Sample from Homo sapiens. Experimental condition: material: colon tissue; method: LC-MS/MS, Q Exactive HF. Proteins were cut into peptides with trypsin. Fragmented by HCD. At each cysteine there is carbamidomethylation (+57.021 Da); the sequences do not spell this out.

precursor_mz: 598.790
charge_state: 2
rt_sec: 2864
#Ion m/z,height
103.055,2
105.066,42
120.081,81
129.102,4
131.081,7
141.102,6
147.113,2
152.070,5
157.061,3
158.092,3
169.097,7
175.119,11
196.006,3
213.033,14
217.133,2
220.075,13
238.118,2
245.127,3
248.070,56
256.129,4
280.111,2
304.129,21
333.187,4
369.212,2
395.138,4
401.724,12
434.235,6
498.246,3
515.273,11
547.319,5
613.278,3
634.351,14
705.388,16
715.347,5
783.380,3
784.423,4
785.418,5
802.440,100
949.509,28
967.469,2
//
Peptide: SCFPASLTASR
Confidence: very strong
Elemental formula: C50H81N15O17S
Peak labels:
m/z 802.440: y8
m/z 120.081: immonium F
m/z 248.070: b2
m/z 949.509: y9
m/z 705.388: y7
m/z 634.351: y6
m/z 220.075: a2
m/z 401.724: y8^2+
m/z 175.119: y1
m/z 169.097: PA internal
m/z 434.235: y4
m/z 141.102: PA-CO internal
m/z 785.418: y8-NH3
m/z 547.319: y5
m/z 395.138: b3
m/z 256.129: PAS internal
m/z 333.187: y3
m/z 784.423: y8-H2O
m/z 245.127: y2-NH3
m/z 158.092: y1-NH3
m/z 238.118: PAS-H2O internal
m/z 369.212: PASL internal